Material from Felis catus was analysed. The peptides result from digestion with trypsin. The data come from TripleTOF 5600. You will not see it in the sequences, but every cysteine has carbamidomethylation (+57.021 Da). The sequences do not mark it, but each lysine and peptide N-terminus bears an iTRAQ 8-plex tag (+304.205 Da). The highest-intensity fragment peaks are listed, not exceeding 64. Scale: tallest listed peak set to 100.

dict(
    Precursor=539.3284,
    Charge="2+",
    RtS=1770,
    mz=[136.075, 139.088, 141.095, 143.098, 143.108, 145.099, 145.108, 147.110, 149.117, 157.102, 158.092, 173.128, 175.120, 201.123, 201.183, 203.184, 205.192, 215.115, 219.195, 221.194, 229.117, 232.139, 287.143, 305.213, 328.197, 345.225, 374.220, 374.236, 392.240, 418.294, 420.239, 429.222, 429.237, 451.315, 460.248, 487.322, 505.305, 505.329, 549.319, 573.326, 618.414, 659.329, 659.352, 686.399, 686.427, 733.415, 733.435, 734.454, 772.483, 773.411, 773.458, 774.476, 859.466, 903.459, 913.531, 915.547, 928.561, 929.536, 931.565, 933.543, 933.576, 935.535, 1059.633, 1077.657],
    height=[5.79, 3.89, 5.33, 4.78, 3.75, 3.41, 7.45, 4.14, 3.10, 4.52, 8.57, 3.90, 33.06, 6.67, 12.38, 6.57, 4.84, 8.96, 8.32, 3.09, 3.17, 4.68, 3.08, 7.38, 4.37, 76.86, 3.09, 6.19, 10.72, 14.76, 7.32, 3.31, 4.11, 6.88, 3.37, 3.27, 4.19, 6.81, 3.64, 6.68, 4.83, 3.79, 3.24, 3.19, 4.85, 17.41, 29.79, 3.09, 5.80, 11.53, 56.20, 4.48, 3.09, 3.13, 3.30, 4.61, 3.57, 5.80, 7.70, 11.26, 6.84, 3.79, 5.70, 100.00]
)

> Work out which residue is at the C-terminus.
Arginine, written R.

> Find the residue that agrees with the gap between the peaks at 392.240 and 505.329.
The residue matching the gap of 113.089 is leucine or isoleucine (L/I), residue mass 113.084.

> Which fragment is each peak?
175.12 y1 +R; 232.14 y2 +G; 345.23 y3 +I; 460.25 y4 +D; 573.33 y5 +L; 686.43 y6 +L; 392.24 b1 +S; 505.33 b2 +L; 618.41 b3 +L; 733.44 b4 +D; 158.09 y1-NH3; 215.12 y2-NH3; 328.20 y3-NH3; 487.32 b2-H2O; 1077.66 precursor; 305.21 whole tag

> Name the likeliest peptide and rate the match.
SLLDIGR
Estimated confidence: fairly confident, 90%
Other candidates: SLIDLGR (doubtful, 5%)
The I/L forms fit the peaks equally well.

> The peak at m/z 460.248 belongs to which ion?
For m/z 460.248, the assignment is y4: the last 4 residues (DIGR), charge 1+.

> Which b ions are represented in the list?
b1, b2, b3 and b4.

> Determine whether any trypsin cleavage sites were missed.
Count: 0.